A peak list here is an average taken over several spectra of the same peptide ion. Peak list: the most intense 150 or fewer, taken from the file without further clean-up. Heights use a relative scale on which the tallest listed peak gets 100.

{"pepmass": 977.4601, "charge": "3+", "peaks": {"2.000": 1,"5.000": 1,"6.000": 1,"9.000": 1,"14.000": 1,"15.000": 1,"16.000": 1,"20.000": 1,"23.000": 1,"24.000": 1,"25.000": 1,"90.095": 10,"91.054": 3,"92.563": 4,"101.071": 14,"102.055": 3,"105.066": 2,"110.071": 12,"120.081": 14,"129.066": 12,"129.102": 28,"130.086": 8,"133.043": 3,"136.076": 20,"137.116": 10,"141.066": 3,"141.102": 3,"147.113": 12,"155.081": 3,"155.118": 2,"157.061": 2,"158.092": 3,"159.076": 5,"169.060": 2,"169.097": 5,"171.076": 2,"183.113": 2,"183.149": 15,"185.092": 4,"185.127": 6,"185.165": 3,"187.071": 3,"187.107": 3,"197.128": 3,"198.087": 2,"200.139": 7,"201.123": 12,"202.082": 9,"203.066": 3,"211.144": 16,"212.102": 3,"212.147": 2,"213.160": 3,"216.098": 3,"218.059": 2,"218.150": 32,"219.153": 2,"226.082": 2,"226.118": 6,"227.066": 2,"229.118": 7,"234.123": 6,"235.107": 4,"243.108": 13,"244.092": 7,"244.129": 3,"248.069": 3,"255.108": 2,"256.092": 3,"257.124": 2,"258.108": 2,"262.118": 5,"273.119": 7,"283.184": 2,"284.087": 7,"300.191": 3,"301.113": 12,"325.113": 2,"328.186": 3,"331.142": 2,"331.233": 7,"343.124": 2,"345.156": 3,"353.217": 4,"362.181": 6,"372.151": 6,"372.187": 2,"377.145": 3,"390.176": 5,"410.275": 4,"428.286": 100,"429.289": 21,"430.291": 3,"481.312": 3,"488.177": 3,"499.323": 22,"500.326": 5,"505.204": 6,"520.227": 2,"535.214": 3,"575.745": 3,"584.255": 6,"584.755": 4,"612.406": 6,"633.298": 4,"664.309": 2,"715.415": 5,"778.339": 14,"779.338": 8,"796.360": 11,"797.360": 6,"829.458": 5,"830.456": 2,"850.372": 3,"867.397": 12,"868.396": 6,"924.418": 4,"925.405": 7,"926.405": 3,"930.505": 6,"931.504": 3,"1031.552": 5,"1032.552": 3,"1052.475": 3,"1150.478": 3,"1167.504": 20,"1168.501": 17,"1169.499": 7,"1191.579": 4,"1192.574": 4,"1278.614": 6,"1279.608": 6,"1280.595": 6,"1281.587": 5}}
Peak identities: y1 +K = 147.113, y2 +A = 218.150, y3 +L = 331.233, y4 +P = 428.286, y5 +A = 499.323, y6 +L = 612.406, y7 +C = 715.415, y8 +N = 829.458, y9 +T = 930.505, y10 +T = 1031.552, y11 +C(cam) = 1191.579, y12 +S = 1278.614, b2 +GA = 129.066, b3 +N = 243.108, b4 +F = 390.176, b5 +D = 505.204, b6 +K = 633.298, b7 +Y = 796.360, b8 +A = 867.397, b9 +G = 924.418, b10 +Q = 1052.475, b11 +D = 1167.504, b11(2+) = 584.255, b12 +I = 1280.595, y1-H2O = 129.102, y1-NH3 = 130.086, y2-H2O = 200.139, y2-NH3 = 201.123, y4-H2O = 410.275, b3-NH3 = 226.082, b5-NH3 = 488.177, b8-NH3 = 850.372, b11-NH3 = 1150.478, b11-NH3(2+) = 575.745, a2 = 101.071, a4 = 362.181, int. AS-H2O = 141.066, int. AP-CO = 141.102, int. AS = 159.076, int. AP = 169.097, int. PL-CO = 183.149, int. LA = 185.127, int. IV-CO = 185.165, int. N(deam)A = 187.071, int. VS = 187.107, int. TN-H2O = 198.087, int. SN(deam) = 203.066, int. PL = 211.144, int. IV = 213.160, int. TN = 216.098, int. NC = 218.059, int. DI = 229.118, int. NF-CO = 234.123, int. YA = 235.107, int. QD = 244.092, int. DK = 244.129, int. SC(cam) = 248.069, int. AGQ = 257.124, int. NF = 262.118, int. IVS = 300.191, int. GQD = 301.113, int. DIV = 328.186, int. NCL = 331.142, int. APLA = 353.217, int. AGQD = 372.151, int. NFD = 377.145, imm F = 120.081, imm C(cam) = 133.043, imm Y = 136.076, int. PL 13C = 212.147, y2 13C = 219.153, y4 13C = 429.289, y4 13C2 = 430.291, y5 13C = 500.326, b11(2+) 13C = 584.755, b7 13C = 797.360, y8 13C = 830.456, b8 13C = 868.396, y9 13C = 931.504, y10 13C = 1032.552, b11 13C = 1168.501, b11 13C2 = 1169.499, y11 13C = 1192.574, y12 13C = 1279.608, b12 13C = 1281.587
Plausible peptides:
1. GANFDKYAGQDIVSN(deam)ASC(cam)TTNCLAPLAK (99%)
PTMs: deamidation on N15 and carbamidomethylation on C18
Calculated monoisotopic mass: 2929.3586 Da
Cleavages seen: 23 of 27
Protein match: Glyceraldehyde-3-phosphate dehydrogenase A (gapA, P0A9B2)
Location: 133-160

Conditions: This sample is of Escherichia coli origin. The data were collected using HCD fragmentation.